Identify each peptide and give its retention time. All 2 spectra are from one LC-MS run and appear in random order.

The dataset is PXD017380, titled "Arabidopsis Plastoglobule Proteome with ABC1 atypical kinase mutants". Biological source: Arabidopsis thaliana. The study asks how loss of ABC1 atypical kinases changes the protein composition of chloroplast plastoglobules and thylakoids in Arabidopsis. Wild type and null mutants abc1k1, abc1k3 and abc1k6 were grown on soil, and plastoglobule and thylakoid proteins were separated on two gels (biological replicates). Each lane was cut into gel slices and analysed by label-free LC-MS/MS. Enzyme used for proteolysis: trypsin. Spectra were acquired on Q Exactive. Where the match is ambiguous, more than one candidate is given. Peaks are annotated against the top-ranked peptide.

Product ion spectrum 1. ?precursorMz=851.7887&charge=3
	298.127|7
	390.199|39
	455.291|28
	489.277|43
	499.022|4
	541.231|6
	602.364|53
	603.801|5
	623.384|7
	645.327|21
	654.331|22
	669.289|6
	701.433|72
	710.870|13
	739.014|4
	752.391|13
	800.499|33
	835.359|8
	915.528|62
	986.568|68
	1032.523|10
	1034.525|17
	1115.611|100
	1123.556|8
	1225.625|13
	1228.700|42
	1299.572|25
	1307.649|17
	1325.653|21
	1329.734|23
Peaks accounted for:
b4: 455.291
y5: 489.277
y6: 602.364
b6: 623.384
y7: 701.433
y8: 800.499
y9: 915.528
y10: 986.568
y11: 1115.611
b11: 1123.556
y12: 1228.700
b13-H2O: 1307.649
b13: 1325.653
y13: 1329.734
Best match: LIVEPAEGGEQTTLEADVVLVSAGR
Confidence in the match: 99%
RT (min): 40.3

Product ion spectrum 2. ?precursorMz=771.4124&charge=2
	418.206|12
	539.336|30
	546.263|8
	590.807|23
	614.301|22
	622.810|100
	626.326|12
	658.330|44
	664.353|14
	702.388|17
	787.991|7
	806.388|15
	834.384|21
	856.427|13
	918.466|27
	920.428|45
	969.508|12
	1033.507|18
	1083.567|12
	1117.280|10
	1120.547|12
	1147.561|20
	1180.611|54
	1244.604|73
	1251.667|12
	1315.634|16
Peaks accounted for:
y3: 418.206
y4: 546.263
y10-CH4SO^2+: 590.807
y10-NH3^2+: 614.301
y10^2+: 622.810
y11-CH4SO^2+: 626.326
y11^2+: 658.330
y6: 806.388
y7-CH4SO: 856.427
y7: 920.428
y8-CH4SO: 969.508
y8: 1033.507
y9: 1147.561
y10-CH4SO: 1180.611
y10: 1244.604
y11: 1315.634
Best match: LLAPNLNM(+15.99)LQDQR
Confidence in the match: 99%
RT (min): 33.2